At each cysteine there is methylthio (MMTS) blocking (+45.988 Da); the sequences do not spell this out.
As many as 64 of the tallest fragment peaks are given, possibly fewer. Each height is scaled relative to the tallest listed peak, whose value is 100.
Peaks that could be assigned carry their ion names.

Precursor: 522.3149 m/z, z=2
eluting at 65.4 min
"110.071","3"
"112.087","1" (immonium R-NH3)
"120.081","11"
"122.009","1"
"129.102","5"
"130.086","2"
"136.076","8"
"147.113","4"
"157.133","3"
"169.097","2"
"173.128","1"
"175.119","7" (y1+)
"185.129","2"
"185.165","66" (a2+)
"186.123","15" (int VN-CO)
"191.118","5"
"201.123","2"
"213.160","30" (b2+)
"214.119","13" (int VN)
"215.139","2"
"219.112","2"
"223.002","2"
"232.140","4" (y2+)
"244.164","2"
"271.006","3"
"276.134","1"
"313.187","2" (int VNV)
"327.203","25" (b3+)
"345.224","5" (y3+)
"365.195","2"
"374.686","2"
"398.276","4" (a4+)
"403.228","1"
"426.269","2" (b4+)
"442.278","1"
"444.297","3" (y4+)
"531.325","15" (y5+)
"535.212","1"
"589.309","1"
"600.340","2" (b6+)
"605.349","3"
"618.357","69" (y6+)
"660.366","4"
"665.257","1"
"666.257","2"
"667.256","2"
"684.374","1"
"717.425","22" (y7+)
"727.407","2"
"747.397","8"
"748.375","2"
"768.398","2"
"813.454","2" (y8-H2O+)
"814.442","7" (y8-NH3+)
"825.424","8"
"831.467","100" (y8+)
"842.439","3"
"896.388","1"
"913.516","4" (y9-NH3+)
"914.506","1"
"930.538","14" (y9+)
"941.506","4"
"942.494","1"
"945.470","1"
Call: IVNVSSVLGR (0.99)
Precursor error: +1.7 ppm; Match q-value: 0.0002; Order taken from the database: none

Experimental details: The sample comes from Rattus norvegicus. Sample details: strain: BXH6 recombinant inbred; material: liver; genotype: wild type. Enzymatic digestion was performed using trypsin. Precursors were fragmented using HCD; instrument: Orbitrap Exploris 480.